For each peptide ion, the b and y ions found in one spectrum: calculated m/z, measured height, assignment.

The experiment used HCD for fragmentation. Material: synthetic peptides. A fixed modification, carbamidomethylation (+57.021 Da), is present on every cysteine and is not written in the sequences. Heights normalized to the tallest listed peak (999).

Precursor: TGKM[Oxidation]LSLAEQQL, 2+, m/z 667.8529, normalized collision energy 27
132.102	90	y1
159.076	30	b2
260.160	789	y2
287.171	150	b3
374.207	30	b7++
388.219	310	y3
409.726	50	b8++
434.207	110	b4
474.247	300	b9++
517.262	140	y4
538.276	729	b10++
547.291	979	b5
588.299	430	y5
588.818	70	y10++
602.306	999	b11++
617.329	30	y11++
634.323	430	b6
701.383	170	y6
747.407	879	b7
788.415	160	y7
818.444	809	b8
901.499	40	y8
947.487	779	b9
1048.534	40	y9
1075.545	729	b10
1203.604	30	b11

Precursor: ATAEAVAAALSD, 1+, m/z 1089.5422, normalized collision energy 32
173.092	200	b2
221.077	100	y2
244.129	150	b3
334.161	40	y3
373.172	749	b4
405.198	30	y4
444.209	999	b5
543.277	779	b6
614.314	829	b7
685.352	889	b8
756.389	380	b9
869.473	30	b10

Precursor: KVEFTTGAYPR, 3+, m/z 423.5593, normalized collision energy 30
136.589	20	y2++
175.119	200	y1
218.121	50	y3++
228.171	30	b2
272.172	559	y2
332.674	20	y6++
357.213	130	b3
435.235	519	y3
504.282	160	b4
506.272	380	y4
563.294	999	y5
605.329	100	b5
664.341	250	y6
763.398	70	b7
834.436	30	b8

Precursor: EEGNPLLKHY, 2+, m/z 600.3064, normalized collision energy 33
182.081	160	y1
259.092	240	b2
316.114	80	b3
319.140	829	y2
385.732	420	y6++
430.157	70	b4
442.753	30	y7++
447.235	330	y3
471.264	100	y8++
509.769	100	b9++
527.210	20	b5
535.785	60	y9++
560.319	280	y4
640.294	30	b6
673.403	140	y5
753.378	20	b7
770.456	999	y6
884.499	50	y7
941.520	240	y8
1018.532	20	b9
1070.563	20	y9

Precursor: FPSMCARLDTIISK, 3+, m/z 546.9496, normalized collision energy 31
147.113	133	y1
234.145	333	y2
245.128	120	b2
332.160	13	b3
347.229	93	y3
508.809	27	y9++
539.744	13	b9++
561.361	53	y5
588.824	107	y10++
590.268	40	b10++
646.810	27	b11++
654.344	200	y11++
676.388	13	y6
697.860	999	y12++
703.352	53	b12++
746.387	586	y13++